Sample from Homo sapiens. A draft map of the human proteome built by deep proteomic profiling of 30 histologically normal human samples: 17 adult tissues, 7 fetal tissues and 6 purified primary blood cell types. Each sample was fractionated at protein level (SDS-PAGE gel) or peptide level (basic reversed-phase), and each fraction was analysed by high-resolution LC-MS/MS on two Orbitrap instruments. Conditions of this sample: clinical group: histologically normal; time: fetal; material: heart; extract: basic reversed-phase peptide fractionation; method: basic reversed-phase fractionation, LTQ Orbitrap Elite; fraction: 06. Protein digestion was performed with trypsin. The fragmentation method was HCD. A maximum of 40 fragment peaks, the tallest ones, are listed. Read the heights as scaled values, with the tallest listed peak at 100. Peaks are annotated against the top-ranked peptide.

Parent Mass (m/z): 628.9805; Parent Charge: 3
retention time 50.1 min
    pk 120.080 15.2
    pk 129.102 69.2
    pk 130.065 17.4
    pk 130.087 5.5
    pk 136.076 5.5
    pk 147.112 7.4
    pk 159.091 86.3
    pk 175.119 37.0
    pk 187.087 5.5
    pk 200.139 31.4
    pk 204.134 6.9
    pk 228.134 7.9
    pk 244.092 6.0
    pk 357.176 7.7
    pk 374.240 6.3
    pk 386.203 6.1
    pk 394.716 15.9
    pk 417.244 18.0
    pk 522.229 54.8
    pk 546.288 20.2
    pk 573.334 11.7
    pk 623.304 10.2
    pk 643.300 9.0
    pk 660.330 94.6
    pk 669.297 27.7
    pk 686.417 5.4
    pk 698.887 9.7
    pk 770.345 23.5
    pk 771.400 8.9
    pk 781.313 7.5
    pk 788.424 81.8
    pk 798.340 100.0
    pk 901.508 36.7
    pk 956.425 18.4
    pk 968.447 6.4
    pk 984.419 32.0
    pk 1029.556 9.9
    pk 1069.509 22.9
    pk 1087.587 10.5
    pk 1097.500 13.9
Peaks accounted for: y1 +R (175.119), y3 +LE (417.244), y4 +E (546.288), y5 +N (660.330), y6 +K (788.424), y6 2+ (394.716), y7 +L (901.508), y8 +W (1087.587), b4 (522.229), b5 +F (669.297), b6 +E (798.340), b7 +W (984.419), b8 +L (1097.500), y5-NH3 (643.300), y6-NH3 (771.400), y6-NH3 2+ (386.203), b6-NH3 (781.313), a6 (770.345), a7 (956.425), a8 (1069.509), prec-NH3 3+ (623.304), internal-NE (244.092), internal-NEL (357.176), F immonium (120.080), Y immonium (136.076), W immonium (159.091)
Putative IDs:
- RYSDFEWLKNELER (prob. 99%)
Mods: none | Molecular formula: C85H125N23O26 | Calculated mass: 1883.9166 Da | Protein match: Sorting nexin-12 (SNX12, Q9UMY4) | Organism: Homo sapiens